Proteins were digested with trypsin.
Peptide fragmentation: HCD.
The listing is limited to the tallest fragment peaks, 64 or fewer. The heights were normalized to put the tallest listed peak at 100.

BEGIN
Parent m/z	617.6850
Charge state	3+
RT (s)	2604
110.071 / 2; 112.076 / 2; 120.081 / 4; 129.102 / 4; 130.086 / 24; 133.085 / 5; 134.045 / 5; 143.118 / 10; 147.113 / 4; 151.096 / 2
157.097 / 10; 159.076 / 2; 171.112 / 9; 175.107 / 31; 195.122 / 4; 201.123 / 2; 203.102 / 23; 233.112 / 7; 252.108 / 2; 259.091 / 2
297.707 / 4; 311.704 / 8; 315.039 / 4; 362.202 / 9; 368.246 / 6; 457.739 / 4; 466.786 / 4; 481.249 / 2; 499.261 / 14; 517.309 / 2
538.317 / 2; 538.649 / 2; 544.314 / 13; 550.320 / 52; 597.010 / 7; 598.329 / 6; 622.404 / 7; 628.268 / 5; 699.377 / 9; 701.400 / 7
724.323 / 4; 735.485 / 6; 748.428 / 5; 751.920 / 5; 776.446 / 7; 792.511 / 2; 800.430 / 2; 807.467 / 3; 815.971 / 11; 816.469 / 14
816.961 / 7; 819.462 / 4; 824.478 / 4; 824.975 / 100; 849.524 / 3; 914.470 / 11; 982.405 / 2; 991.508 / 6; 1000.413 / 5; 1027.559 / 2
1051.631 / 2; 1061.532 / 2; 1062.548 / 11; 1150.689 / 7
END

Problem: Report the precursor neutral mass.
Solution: It is 1850.033 Da, since (m/z − 1.00728) × 3 gives that value.

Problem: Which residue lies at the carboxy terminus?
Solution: Residue: lysine (K).

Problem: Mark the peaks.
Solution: y16 2+ (824.975), y16 3+ (550.320), a2 (175.107), y1-NH3 (130.086), b2 (203.102), y16-NH3 2+ (816.469), y4 (499.261), y16-H2O 2+ (815.971), y9 (914.470), GV internal (157.097), LG-CO internal (143.118), y6 (699.377), y3 (362.202), LG internal (171.112), PGVRIV internal (622.404), y15 2+ (776.446), y5 (598.329), y1-H2O (129.102), y1 (147.113), y9 2+ (457.739), b8-NH3 (807.467), GT internal (159.076), b11 (1051.631), HN internal (252.108), y10 (1027.559), imm H (110.071), b11-H2O 2+ (517.309), y4-H2O (481.249), TV internal (201.123), y7 (800.430)

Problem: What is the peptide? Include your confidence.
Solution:
#1 TTPGVRIVLGGTTVHNTK (prob. 99%)